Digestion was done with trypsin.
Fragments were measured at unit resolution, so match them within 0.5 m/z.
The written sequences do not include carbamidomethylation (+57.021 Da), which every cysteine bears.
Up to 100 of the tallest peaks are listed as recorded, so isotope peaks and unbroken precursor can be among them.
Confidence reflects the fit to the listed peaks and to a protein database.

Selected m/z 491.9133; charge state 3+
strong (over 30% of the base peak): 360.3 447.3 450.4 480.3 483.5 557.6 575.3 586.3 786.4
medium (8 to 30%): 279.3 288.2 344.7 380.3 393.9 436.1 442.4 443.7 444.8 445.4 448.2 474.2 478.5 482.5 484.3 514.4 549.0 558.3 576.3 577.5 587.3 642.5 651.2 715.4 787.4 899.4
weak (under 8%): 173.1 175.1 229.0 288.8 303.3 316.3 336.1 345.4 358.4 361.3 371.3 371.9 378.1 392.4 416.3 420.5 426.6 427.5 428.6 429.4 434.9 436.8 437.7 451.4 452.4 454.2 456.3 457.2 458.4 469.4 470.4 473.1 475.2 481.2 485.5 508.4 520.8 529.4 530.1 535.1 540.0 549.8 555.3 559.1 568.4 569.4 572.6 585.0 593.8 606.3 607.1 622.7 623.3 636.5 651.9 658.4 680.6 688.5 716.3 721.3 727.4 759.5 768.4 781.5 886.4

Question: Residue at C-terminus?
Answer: Arginine (R).

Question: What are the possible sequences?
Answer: TADQAVEAIQSGQR, 0.99

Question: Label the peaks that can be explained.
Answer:
173.1 → b2
175.1 → y1
288.2 → b3
303.3 → y2
344.7 → y6^2
360.3 → y3
361.3 → y3+i
380.3 → y7^2
393.9 → b8^2
416.3 → b4
444.8 → y8^2
447.3 → y4
448.2 → y4+i
450.4 → b9^2
514.4 → b10^2
549.0 → b11-H2O^2
557.6 → b11^2
575.3 → y5
576.3 → y5+i
586.3 → b6 or b12^2
593.8 → y11^2
642.5 → y12-H2O^2
651.2 → y12^2
688.5 → y6
715.4 → b7
716.3 → b7+i
759.5 → y7
786.4 → b8
787.4 → b8+i
899.4 → b9